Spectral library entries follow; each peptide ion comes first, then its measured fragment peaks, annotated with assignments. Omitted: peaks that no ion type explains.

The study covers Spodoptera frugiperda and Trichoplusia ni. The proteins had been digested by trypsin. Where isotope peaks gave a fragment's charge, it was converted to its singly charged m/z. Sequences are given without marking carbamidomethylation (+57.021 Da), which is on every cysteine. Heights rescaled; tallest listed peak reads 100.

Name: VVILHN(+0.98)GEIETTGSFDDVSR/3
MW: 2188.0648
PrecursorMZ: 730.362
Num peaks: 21
110.072 37 Imm-H
120.081 34 Imm-F
171.149 52 a2
175.120 34 y1
199.144 41 b2
215.139 12 int(EI-CO)
243.134 13 int(EI)
262.151 16 y2
312.227 18 b3
361.220 37 y3
476.247 36 y4
562.370 14 b5
591.275 44 y5
738.340 37 y6
825.373 41 y7
863.465 62 b8
882.392 100 y8
976.545 30 b9
983.443 39 y9
1084.490 27 y10
1105.590 23 b10
Estimated confidence: 0.90

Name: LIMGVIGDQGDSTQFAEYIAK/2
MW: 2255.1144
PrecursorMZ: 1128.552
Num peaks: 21
120.081 62 Imm-F
129.102 65 y1-H2O
130.086 29 y1-NH3
136.076 77 Imm-Y
147.113 45 y1
199.180 27 a2
201.123 12 y2-NH3
218.149 100 y2
227.175 14 b2
270.180 10 int(GVI)
288.136 31 int(MGV)
331.233 40 y3
401.224 9 int(IMGV)
494.300 52 y4
623.341 28 y5
694.375 46 y6
841.441 19 y7
1157.575 27 y10
1329.640 10 y12
1629.738 65 y15
1742.822 10 y16
Estimated confidence: 0.90